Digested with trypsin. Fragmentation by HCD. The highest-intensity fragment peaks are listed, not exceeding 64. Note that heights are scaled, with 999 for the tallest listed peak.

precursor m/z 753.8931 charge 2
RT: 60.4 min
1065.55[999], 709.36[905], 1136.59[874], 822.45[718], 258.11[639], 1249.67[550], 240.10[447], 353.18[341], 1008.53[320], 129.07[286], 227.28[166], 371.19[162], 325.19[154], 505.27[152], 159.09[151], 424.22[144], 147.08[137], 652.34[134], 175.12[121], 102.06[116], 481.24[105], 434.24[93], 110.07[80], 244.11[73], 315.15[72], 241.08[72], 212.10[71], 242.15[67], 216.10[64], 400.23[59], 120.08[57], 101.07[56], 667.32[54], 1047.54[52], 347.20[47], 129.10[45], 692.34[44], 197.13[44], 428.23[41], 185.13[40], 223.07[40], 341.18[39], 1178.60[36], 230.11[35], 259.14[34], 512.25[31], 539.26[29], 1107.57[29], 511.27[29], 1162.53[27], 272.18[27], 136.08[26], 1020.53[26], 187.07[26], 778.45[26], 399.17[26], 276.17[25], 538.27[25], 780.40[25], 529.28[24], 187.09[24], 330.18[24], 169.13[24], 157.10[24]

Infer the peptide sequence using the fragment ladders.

The neutral mass is 1505.772 Da for the 2+ precursor at m/z 753.8931.

y series read C-terminus first; origin at water plus a proton (19.018):
y1 175.12: +156.10 = R
y2 276.17: +101.05 = T
y3 347.20: +71.03 = A
y4 434.24: +87.04 = S
y5 505.27: +71.03 = A
y6 652.34: +147.07 = F
y7 709.36: +57.02 = G
y8 822.45: +113.09 = L/I
y9 1008.53: +186.08 = W
y10 1065.55: +57.02 = G
y11 1136.59: +71.04 = A
y12 1249.67: +113.08 = L/I
Final y -> MH+: 257.11 = a gap (could be A + W, or E + Q, in either order)

We read the b series from the N-terminus, starting from a proton (1.007):
b2 258.11: +257.10 = a gap (could be A + W, or E + Q, in either order)
b3 371.19: +113.08 = L/I

These steps get as far as [257.10]LAGWLGFASATR, leaving the gaps open. Each L may be isoleucine.

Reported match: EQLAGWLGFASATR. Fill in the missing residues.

257.10 Da is EQ, whose residues add up to 257.101.
Whole peptide: calculated 1505.763 Da, measured 1505.772.

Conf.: secure, 99%
Identified fragments: 101.07 -> imm Q; 102.06 -> a1+; 120.08 -> imm F; 129.07 -> int(AG); 159.09 -> imm W; 175.12 -> y1+; 185.13 -> int(LA); 230.11 -> a2+; 240.10 -> b2-H2O+; 241.08 -> b2-NH3+; 242.15 -> int(QL); 244.11 -> int(GW); 258.11 -> b2+; 259.14 -> y2-NH3+; 276.17 -> y2+; 315.15 -> int(AGW); 330.18 -> y3-NH3+; 347.20 -> y3+; 353.18 -> b3-H2O+; 371.19 -> b3+; 424.22 -> b4-H2O+; 428.23 -> int(LAGW); 434.24 -> y4+; 481.24 -> b5-H2O+; 505.27 -> y5+; 652.34 -> y6+; 667.32 -> b6-H2O+; 692.34 -> y7-NH3+; 709.36 -> y7+; 780.40 -> b7-H2O+; 822.45 -> y8+; 1008.53 -> y9+; 1047.54 -> y10-H2O+; 1065.55 -> y10+; 1136.59 -> y11+; 1249.67 -> y12+